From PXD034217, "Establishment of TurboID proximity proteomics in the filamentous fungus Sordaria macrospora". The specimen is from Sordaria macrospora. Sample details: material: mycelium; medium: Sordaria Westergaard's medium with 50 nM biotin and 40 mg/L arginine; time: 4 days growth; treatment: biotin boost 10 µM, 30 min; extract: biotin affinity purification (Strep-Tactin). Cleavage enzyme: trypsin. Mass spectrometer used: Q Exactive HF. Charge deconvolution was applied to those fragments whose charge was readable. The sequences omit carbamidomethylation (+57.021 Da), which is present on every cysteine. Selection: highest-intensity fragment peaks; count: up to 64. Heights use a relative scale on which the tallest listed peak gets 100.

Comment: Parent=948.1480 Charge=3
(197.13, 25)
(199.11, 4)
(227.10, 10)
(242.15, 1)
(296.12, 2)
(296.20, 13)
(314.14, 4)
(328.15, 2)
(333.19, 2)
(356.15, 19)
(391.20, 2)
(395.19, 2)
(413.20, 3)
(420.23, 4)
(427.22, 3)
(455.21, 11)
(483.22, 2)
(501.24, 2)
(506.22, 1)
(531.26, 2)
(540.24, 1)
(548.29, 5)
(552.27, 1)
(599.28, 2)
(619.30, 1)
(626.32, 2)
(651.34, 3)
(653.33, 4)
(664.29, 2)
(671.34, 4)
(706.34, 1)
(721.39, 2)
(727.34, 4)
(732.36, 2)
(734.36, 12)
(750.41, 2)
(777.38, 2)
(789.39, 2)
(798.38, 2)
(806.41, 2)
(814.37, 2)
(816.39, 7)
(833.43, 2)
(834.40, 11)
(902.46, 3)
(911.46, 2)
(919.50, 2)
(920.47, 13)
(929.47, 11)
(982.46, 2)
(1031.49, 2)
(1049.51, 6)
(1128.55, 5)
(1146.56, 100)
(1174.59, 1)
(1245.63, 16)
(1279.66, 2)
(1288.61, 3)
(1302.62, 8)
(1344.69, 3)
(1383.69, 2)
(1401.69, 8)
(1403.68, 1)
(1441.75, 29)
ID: GLASDGGLYIPEEVPVVPESVWQSWK (confident, 99%)
Modifications: none
From protein: Threonine synthase (SMACR_08873, A0A8S8ZFR0)
Residues: 42-67
Precursor neutral mass: 2841.422 Da
Residues the ladder does not order: G1-A3, S4-G6, G7-L8, I10-E13, W25-K26
Fragment annotation:
m/z 197.13: internal VP
m/z 199.11: internal PE-CO
m/z 227.10: internal PE
m/z 242.15: b3
m/z 296.12: internal PES-H2O
m/z 296.20: internal VPV
m/z 314.14: internal PES
m/z 333.19: y2
m/z 356.15: internal PEE
m/z 391.20: internal GGLY
m/z 413.20: internal VPES
m/z 420.23: y3
m/z 455.21: internal PEEV
m/z 483.22: b6-H2O
m/z 501.24: b6
m/z 531.26: y4-NH3
m/z 540.24: b7-H2O
m/z 548.29: y4
m/z 552.27: internal PEEVP
m/z 599.28: internal PESVW
m/z 651.34: internal PEEVPV
m/z 653.33: b8-H2O
m/z 671.34: b8
m/z 734.36: y5
m/z 806.41: a9
m/z 816.39: b9-H2O
m/z 833.43: y6
m/z 834.40: b9
m/z 902.46: y7-H2O
m/z 920.47: y7
m/z 929.47: b10-H2O
m/z 1031.49: y8-H2O
m/z 1049.51: y8
m/z 1128.55: y9-H2O
m/z 1146.56: y9
m/z 1245.63: y10
m/z 1302.62: b13
m/z 1344.69: y11
m/z 1383.69: b14-H2O
m/z 1401.69: b14
m/z 1441.75: y12